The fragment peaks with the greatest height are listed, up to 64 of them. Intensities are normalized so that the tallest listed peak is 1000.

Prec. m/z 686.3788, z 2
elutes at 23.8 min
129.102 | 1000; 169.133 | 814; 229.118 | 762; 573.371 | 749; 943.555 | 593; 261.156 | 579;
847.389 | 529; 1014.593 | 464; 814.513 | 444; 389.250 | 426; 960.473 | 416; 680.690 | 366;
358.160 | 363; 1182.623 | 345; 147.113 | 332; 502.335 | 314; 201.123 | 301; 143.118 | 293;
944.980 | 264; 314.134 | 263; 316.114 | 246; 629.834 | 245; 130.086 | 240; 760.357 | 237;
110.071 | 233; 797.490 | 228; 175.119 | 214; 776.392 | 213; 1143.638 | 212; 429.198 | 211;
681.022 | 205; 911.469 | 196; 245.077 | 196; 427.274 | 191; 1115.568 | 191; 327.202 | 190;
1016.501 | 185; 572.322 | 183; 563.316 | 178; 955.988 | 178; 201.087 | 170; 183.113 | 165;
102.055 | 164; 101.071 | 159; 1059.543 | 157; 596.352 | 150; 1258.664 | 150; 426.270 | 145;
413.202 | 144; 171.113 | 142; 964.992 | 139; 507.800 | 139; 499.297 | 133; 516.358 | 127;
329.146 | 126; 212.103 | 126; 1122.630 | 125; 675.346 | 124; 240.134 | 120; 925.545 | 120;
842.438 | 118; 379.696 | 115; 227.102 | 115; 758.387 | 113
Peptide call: LDEAEQLALKGGK 50%; LDEAEQIALKGGK 50%
Assigned peaks for the first candidate: Q immonium 101.071; E immonium 102.055; y1-H2O+ 129.102; y1-NH3+ 130.086; y1+ 147.113; int EA 201.087; a2+ 201.123; b2+ 229.118; int DE 245.077; y3+ 261.156; int DEA 316.114; int AEQ 329.146; b3+ 358.160; y4+ 389.250; int QLAL 426.270; b4+ 429.198; y5+ 502.335; y10++ 507.800; y11-H2O++ 563.316; y11++ 572.322; y6+ 573.371; y12++ 629.834; y8-NH3+ 797.490; y8+ 814.513; y9-H2O+ 925.545; y9+ 943.555; y10+ 1014.593; y11+ 1143.638; y12+ 1258.664

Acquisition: Origin (species): Homo sapiens. Sample conditions: material: right atrium biopsy; clinical group: mitral valve regurgitation; fraction: 9. Proteins were subjected to digestion with trypsin. Instrument: Q Exactive (fragmentation by HCD).